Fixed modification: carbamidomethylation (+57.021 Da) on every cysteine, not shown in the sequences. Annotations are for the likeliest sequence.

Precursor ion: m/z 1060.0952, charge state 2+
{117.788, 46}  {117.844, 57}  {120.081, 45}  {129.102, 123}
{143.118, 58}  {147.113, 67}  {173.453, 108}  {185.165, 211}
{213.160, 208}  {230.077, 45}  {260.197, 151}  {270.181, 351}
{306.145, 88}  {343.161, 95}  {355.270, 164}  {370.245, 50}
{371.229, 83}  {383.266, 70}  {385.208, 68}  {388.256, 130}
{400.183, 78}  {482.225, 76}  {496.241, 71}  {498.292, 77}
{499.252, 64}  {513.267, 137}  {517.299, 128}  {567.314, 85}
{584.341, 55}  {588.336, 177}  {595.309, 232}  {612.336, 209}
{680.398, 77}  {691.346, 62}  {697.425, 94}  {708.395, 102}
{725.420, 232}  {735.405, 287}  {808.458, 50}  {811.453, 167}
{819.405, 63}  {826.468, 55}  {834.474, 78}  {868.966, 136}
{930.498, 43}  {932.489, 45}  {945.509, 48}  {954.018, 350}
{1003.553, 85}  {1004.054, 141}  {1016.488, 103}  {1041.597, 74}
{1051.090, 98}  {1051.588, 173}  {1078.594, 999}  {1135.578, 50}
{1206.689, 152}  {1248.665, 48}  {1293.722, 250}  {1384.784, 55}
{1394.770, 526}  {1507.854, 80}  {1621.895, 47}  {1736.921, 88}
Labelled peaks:
147.113: y1 +K
260.197: y2 +L
388.256: y3 +Q
517.299: y4 +E
588.336: y5 +A
735.405: y6 +F
834.474: y7 +V
1078.594: y9 +PF
1206.689: y10 +K
1293.722: y11 +S
1394.770: y12 +T
1507.854: y13 +I
1621.895: y14 +N
811.453: y14++
1736.921: y15 +D
868.966: y15++
954.018: y17++ +GI
1003.553: y18++ +V
213.160: b2 +IV
270.181: b3 +G
383.266: b4 +I
498.292: b5 +D
612.336: b6 +N
725.420: b7 +I
826.468: b8 +T
1041.597: b10 +SK
1384.784: b13 +PFV
930.498: b17++
129.102: y1-H2O
370.245: y3-H2O
371.229: y3-NH3
945.509: y17-NH3++
595.309: b6-NH3
708.395: b7-NH3
808.458: b8-H2O
185.165: a2
355.270: a4
584.341: a6
697.425: a7
1051.090: prec-H2O++
1051.588: prec-NH3++
230.077: internal DN
343.161: internal IDN
385.208: internal VGID
400.183: internal GIDN
691.346: internal PFVFAE
120.081: imm F
1004.054: y18++ isotope
Top hit: IVGIDNITSKPFVFAEQLK (prob. 0.99)
Modified residues: none | Monoisotopic mass: 2118.1725 Da | Intensity explained: 86% | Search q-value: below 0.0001 | Order not shown by the fragments: P11-F12

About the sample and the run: Species listed for the study: Sulfurospirillum multivorans and Sulfurospirillum cavolei NBRC 109482. Conditions of this sample: material: cells; extract: crude extract, short SDS gel cleanup. The peptides result from digestion with trypsin. Instrument: Orbitrap Fusion, HCD.